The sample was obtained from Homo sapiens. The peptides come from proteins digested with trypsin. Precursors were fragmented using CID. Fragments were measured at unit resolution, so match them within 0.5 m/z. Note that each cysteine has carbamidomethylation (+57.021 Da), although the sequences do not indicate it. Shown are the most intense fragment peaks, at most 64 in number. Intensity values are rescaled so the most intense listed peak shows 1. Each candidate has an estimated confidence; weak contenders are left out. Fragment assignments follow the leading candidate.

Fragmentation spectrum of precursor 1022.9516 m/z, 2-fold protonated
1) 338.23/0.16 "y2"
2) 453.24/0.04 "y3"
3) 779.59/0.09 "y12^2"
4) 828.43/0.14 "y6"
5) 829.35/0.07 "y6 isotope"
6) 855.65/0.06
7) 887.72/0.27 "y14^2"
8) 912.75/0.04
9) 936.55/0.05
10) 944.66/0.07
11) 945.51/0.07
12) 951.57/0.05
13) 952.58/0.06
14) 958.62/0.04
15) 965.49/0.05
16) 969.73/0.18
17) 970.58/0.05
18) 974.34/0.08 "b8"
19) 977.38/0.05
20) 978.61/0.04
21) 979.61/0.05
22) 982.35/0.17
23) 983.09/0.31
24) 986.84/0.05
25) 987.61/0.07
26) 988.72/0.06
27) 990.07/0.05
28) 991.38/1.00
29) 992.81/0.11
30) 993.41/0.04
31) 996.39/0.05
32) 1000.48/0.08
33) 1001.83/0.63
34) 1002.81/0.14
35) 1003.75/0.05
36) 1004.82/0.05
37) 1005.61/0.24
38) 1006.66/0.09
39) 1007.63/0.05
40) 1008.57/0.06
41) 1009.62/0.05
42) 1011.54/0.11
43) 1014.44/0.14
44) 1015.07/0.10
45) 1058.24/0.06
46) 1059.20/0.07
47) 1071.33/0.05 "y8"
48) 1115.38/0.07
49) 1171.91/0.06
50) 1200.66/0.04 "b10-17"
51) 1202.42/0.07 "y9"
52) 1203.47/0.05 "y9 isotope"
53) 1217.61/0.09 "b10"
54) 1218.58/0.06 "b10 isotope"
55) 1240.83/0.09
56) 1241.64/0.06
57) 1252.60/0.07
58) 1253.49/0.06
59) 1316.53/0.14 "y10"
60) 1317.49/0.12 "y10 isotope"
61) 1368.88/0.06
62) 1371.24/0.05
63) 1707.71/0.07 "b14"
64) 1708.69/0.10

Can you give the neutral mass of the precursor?
Neutral mass = 2 × (m/z − 1.00728) = 2043.889 Da.

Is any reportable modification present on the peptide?
Yes. The peptide carries the following: carbamylation on the N-terminus and oxidation on M11.

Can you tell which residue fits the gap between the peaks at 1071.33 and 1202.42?
The distance between the peaks is 131.09, which fits the residue mass of methionine (M), 131.04.

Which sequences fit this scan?
(+43.01)-LDSELKNMQDM(+15.99)VEDYR
How sure: very likely, 85%

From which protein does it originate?
Keratin, type II cytoskeletal 1 (KRT1, P04264), residues 252 to 267.

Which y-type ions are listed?
y2, y3, y6, y8, y9, y10, y12 and y14.

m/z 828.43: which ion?
m/z: 828.43 | Ion: y6 | Description: the last 6 residues (MVEDYR), charge 1+

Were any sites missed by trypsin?
Yes, 1: after K6.